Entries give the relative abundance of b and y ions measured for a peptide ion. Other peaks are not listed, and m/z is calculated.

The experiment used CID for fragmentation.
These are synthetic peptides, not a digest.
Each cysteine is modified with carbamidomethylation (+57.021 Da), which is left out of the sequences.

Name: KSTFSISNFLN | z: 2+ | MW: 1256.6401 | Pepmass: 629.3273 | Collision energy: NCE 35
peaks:
664.366  100 b(6)
1012.510  71 b(9)
563.301  70 b(10)²⁺
506.759  66 b(9)²⁺
507.256  66 y(4)
594.288  33 y(5)
1125.594  33 b(10)
865.441  25 b(8)
464.250  20 b(4)
751.398  18 b(7)
551.282  14 b(5)
376.203  10 b(7)²⁺
794.404  10 y(7)
246.145  6 y(2)
393.213  5 y(3)
707.372  4 y(6)
317.182  4 b(3)
941.473  3 y(8)
1042.520  2 y(9)
216.134  2 b(2)
433.224  1 b(8)²⁺
1129.552  1 y(10)
276.145  1 b(5)²⁺

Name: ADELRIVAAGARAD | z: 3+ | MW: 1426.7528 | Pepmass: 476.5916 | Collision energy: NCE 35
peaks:
489.242  100 y(5)
631.316  51 y(7)
434.748  43 b(8)²⁺
399.229  40 b(7)²⁺
560.279  33 y(6)
432.220  24 y(4)
621.352  23 y(12)²⁺
316.114  22 b(3)
316.162  22 y(7)²⁺
280.643  17 y(6)²⁺
797.452  13 b(7)
498.777  11 b(10)²⁺
868.489  10 b(8)
647.865  10 b(13)²⁺
612.346  8 b(12)²⁺
698.383  8 b(6)
556.830  7 y(11)²⁺
470.267  6 b(9)²⁺
349.695  6 b(6)²⁺
361.183  5 y(3)
365.696  5 y(8)²⁺
500.288  5 y(10)²⁺
585.299  5 b(5)
187.071  4 b(2)
534.296  4 b(11)²⁺
245.124  4 y(5)²⁺
678.865  3 y(13)²⁺
429.198  2 b(4)
205.082  2 y(2)
422.238  2 y(9)²⁺
939.526  1 b(9)
730.384  1 y(8)
293.153  1 b(5)²⁺
181.095  1 y(3)²⁺
996.547  1 b(10)
843.468  1 y(9)
134.045  1 y(1)

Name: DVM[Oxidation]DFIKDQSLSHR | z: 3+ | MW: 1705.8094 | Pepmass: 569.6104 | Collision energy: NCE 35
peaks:
746.864  100 y(12)²⁺
542.299  34 y(9)²⁺
673.347  33 y(11)²⁺
485.757  21 y(8)²⁺
615.833  17 y(10)²⁺
399.210  16 y(3)
512.294  15 y(4)
599.326  12 y(5)
737.317  12 b(6)
554.753  11 b(9)²⁺
477.165  10 b(4)
624.233  7 b(5)
362.138  6 b(3)
215.103  6 b(2)
980.439  5 b(8)
598.269  4 b(10)²⁺
421.709  4 y(7)²⁺
766.856  4 b(13)²⁺
364.196  3 y(6)²⁺
727.385  3 y(6)
842.411  2 y(7)
300.167  2 y(5)²⁺
490.723  2 b(8)²⁺
312.178  2 y(2)
654.811  2 b(11)²⁺
796.398  2 y(13)²⁺
200.109  2 y(3)²⁺
970.506  1 y(8)
175.119  1 y(1)
433.210  1 b(7)²⁺
256.651  1 y(4)²⁺
1195.530  1 b(10)
698.327  1 b(12)²⁺
865.412  1 b(7)
1108.498  1 b(9)
1395.646  1 b(12)
1308.614  1 b(11)
1083.591  1 y(9)
1230.659  1 y(10)

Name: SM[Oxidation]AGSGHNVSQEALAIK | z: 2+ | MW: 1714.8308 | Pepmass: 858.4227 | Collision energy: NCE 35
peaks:
741.389  100 y(15)²⁺
728.828  64 b(15)²⁺
1072.448  58 b(11)
1072.600  58 y(10)
705.870  50 y(14)²⁺
636.767  37 b(13)²⁺
693.309  35 b(14)²⁺
644.246  31 b(7)
644.398  31 y(6)
958.557  30 y(9)
1456.649  28 b(15)
1385.611  27 b(14)
1209.659  25 y(11)
1266.680  24 y(12)
758.289  21 b(8)
515.355  21 y(5)
1201.490  19 b(12)
785.370  18 b(16)²⁺
677.360  17 y(13)²⁺
331.234  17 y(3)
605.333  14 y(11)²⁺
444.318  13 y(4)
1272.527  12 b(13)
633.844  11 y(12)²⁺
772.456  10 y(7)
1569.733  10 b(16)
260.197  9 y(2)
1410.734  8 y(14)
601.249  8 b(12)²⁺
944.389  8 b(10)
1353.712  6 y(13)
814.907  6 y(16)²⁺
1481.771  4 y(15)
507.187  3 b(6)
306.112  2 b(3)
450.165  2 b(5)
363.133  1 b(4)
536.727  1 b(11)²⁺
536.803  1 y(10)²⁺
429.182  1 b(9)²⁺
430.248  1 y(8)²⁺
859.488  1 y(8)

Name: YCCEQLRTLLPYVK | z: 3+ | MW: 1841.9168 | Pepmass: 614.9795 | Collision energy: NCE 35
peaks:
760.419  100 y(12)²⁺
840.434  23 y(13)²⁺
680.403  10 y(11)²⁺
324.101  9 b(2)
506.297  7 y(4)
495.311  4 y(8)²⁺
833.513  3 y(7)
551.853  2 y(9)²⁺
669.321  2 b(10)²⁺
484.132  2 b(3)
556.237  2 b(8)²⁺
799.379  2 b(12)²⁺
505.713  1 b(7)²⁺
717.847  1 b(11)²⁺
854.317  1 b(6)
732.465  1 y(6)
848.913  1 b(13)²⁺
246.181  1 y(2)
619.381  1 y(5)
1337.634  1 b(10)
741.233  1 b(5)
409.245  1 y(3)
310.194  1 y(5)²⁺
1010.418  1 b(7)
1224.550  1 b(9)
253.652  1 y(4)²⁺
989.614  1 y(8)
1111.466  1 b(8)
417.260  1 y(7)²⁺
1102.698  1 y(9)
205.126  1 y(3)²⁺
1597.750  1 b(12)
366.736  1 y(6)²⁺
1230.757  1 y(10)